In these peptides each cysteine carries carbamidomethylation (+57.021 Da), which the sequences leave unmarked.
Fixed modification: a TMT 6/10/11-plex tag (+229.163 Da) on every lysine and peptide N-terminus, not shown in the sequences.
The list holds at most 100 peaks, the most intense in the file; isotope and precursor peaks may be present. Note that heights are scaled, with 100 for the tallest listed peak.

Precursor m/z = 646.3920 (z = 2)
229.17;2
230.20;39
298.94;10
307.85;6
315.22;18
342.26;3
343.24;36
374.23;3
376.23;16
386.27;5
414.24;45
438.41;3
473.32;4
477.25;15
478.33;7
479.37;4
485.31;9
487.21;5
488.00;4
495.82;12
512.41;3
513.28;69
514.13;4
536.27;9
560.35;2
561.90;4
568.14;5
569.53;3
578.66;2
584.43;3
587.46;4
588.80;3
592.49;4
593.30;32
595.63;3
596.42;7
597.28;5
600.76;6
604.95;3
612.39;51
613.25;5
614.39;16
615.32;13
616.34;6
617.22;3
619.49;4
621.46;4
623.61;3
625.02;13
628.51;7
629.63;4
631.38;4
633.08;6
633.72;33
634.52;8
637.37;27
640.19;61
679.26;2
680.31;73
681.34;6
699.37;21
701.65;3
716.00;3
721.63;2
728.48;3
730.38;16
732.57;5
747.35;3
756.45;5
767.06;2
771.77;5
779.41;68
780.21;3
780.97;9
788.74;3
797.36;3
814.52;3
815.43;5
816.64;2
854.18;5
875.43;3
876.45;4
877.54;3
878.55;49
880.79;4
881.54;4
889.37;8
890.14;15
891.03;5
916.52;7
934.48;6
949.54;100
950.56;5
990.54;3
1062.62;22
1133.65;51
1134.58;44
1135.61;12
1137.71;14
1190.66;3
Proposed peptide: IAVVSGCK - high
Modified residues: only the fixed ones
Elemental formula: C51[13C]8H104N12[15N]2O15S
Mass error: -3.2 ppm
Bond coverage: 7 of 7
Stretches of unproven order: none
Matched peaks: 315.22 a1+ | 343.24 b1+ | 376.23 y1+ | 386.27 a2+ | 414.24 b2+ | 485.31 a3+ | 513.28 b3+ | 514.13 b3+ 13C | 536.27 y2+ | 584.43 a4+ | 593.30 y3+ | 612.39 b4+ | 613.25 b4+ 13C | 637.37 p-H2O++ | 680.31 y4+ | 699.37 b5+ | 728.48 a6+ | 756.45 b6+ | 779.41 y5+ | 780.21 y5+ 13C | 878.55 y6+ | 916.52 b7+ | 949.54 y7+ | 950.56 y7+ 13C

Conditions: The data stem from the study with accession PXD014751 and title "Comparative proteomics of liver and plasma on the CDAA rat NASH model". The sample under study is from Rattus norvegicus. The sample: strain: Han Wistar (RjHan:WI); time: 12 weeks on diet; diet: CDAA and CSAA animals mixed in one TMT plex. Peptides were generated by digestion with trypsin. The spectra come from Orbitrap Fusion Lumos, and fragmentation was by CID. MS2 resolution: low (0.5 m/z tolerance).